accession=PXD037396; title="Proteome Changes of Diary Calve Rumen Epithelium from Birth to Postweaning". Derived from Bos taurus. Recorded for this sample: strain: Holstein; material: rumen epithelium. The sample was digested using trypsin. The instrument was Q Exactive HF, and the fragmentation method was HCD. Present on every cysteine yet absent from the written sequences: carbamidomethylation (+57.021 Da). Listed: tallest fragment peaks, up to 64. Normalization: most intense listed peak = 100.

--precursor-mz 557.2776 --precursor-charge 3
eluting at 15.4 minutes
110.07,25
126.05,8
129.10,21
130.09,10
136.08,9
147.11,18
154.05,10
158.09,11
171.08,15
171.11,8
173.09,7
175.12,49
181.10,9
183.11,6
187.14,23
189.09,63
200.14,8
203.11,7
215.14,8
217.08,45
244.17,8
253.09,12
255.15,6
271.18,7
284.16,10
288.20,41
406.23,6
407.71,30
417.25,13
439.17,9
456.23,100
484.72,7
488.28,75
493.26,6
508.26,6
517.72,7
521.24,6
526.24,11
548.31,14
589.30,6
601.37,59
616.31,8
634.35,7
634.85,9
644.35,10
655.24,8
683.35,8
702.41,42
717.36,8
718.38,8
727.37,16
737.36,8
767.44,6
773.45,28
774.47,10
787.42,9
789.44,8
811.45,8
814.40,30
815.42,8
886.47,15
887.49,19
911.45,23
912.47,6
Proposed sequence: SEADHDKNATIAELR
ID confidence: near certain, 99%
Mods: none
Theoretical neutral mass: 1668.8067 Da
Share of listed intensity explained: 51%
Cleavages seen: 11 of 14
Organism: Bos taurus
Neutral mass: 1668.811 Da
Fragment annotation:
110.07	imm H
158.09	y1-NH3
173.09	int. AT
175.12	y1
189.09	a2
217.08	b2
253.09	int. DH
271.18	y2-NH3
288.20	y2
417.25	y3
484.72	b9(2+)
488.28	y4
601.37	y5
634.35	y11(2+)
634.85	y11(2+) isotope
655.24	b6
683.35	y12-NH3(2+)
702.41	y6
718.38	y13-H2O(2+)
727.37	y13(2+)
773.45	y7
887.49	y8